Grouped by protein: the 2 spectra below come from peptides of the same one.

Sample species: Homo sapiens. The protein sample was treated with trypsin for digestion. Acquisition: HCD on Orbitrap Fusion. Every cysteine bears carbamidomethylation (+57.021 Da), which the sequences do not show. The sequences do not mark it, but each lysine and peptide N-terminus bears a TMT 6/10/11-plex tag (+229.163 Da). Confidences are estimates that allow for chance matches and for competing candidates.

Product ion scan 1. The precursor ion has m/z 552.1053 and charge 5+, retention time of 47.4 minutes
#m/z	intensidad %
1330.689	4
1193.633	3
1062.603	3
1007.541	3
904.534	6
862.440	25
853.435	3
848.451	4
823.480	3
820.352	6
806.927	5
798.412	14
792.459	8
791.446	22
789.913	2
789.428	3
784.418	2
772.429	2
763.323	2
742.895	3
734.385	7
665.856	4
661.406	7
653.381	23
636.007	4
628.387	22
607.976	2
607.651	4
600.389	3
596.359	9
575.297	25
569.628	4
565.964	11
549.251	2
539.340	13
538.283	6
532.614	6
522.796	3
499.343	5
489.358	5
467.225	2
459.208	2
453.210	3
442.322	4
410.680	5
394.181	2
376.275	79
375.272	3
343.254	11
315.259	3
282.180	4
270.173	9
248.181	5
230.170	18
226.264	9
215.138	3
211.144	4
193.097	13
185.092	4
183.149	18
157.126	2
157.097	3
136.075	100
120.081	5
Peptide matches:
#1 IVGEYLTGMHHQQPIAVGGYK - 99%
Labelled peaks: 136.08 [Imm-Y], 157.10 [int. VG], 183.15 [int. PI-CO], 211.14 [int. PI], 215.14 [int. LT], 230.17 [whole tag], 270.17 [y2++], 282.18 [int. PIA], 315.26 [a1], 343.25 [b1], 376.28 [y1], 394.18 [int. HQQ], 442.32 [b2], 499.34 [b3], 532.61 [b12+++], 539.34 [y2], 575.30 [b13+++], 596.36 [y3], 600.39 [a4], 607.65 [b14+++], 628.39 [b4], 653.38 [y4], 665.86 [b10++], 734.39 [b11++], 791.45 [b5], 798.41 [b12++], 823.48 [y6], 853.44 [b13-H2O++], 862.44 [b13++], 904.53 [b6], 1062.60 [b8], 1193.63 [b9], 1330.69 [b10]

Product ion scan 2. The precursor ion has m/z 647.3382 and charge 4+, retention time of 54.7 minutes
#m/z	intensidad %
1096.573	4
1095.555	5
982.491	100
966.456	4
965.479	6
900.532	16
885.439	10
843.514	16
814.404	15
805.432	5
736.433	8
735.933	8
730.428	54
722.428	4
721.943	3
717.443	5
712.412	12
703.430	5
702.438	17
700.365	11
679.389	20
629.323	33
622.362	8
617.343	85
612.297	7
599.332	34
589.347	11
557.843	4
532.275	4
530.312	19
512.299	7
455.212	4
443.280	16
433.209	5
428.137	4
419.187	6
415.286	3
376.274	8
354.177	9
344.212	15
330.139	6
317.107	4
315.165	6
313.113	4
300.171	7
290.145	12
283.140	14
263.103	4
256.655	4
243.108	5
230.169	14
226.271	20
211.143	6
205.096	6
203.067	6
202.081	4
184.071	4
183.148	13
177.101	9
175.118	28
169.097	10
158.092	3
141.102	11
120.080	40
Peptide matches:
#1 NVSSILGFDSNQLPANAPIEDR - 99%
Labelled peaks: 120.08 [Imm-F], 141.10 [int. PA-CO], 158.09 [y1-NH3], 169.10 [int. PA], 175.12 [y1], 177.10 [int. GF-CO], 183.15 [int. LP-CO], 184.07 [int. SN-H2O], 202.08 [int. SN], 203.07 [int. DS], 205.10 [int. GF], 211.14 [int. LP], 230.17 [whole tag], 243.11 [int. NQ], 263.10 [int. FD], 283.14 [int. PAN], 290.15 [y2], 315.17 [y5++], 317.11 [int. DSN], 330.14 [int. SNQ], 344.21 [b1], 354.18 [int. PANA], 415.29 [a2], 419.19 [y3], 433.21 [int. LGFD], 443.28 [b2], 455.21 [int. PIED], 512.30 [b3-H2O], 530.31 [b3], 532.28 [y4], 589.35 [a4], 599.33 [b4-H2O], 612.30 [y5-NH3], 617.34 [b4], 629.32 [y5], 700.37 [y6], 712.41 [b5-H2O], 730.43 [b5], 814.40 [y7], 843.51 [b6], 885.44 [y8], 900.53 [b7], 982.49 [y9]

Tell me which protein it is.
[Pyruvate dehydrogenase [acetyl-transferring]]-phosphatase 1, mitochondrial (PDP1, Q9P0J1).

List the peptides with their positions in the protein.
NVSSILGFDSNQLPANAPIEDR (105-126), IVGEYLTGMHHQQPIAVGGYK (432-452).

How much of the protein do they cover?
The protein has 537 residues and they cover 43 of them (8%).